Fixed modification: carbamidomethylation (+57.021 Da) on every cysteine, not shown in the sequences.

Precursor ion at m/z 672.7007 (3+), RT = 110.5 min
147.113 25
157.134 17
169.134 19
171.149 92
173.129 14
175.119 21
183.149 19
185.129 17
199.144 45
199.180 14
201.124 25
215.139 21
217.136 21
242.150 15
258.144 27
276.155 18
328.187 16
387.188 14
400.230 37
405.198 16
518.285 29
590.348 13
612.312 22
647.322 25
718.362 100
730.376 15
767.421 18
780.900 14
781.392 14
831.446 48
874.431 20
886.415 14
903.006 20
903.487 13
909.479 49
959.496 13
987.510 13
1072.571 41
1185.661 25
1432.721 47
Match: VVTGVKPFDELIAEIEEK, probability 99%
Calculated mass: 2015.0827 Da; Mass error: -1.2 ppm; Explained intensity: 65%; Bonds covered: 10 of 17; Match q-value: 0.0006; Neutral mass: 2015.080 Da; Residues the ladder does not order: T3-K6, P7-E10
Ions assigned:
- y(1)+, 147.11
- IA-CO internal, 157.13
- a(2)+, 171.15
- VT-CO internal, 173.13
- IA internal, 185.13
- b(2)+, 199.14
- VT internal, 201.12
- y(2)-H2O+, 258.14
- y(2)+, 276.16
- y(3)-H2O+, 387.19
- y(3)+, 405.20
- y(4)+, 518.29
- y(5)+, 647.32
- y(6)+, 718.36
- y(7)+, 831.45
- y(16)++, 909.48
- b(10)+, 1072.57
- b(11)+, 1185.66
- y(12)+, 1432.72

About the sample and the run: Enzyme: trypsin.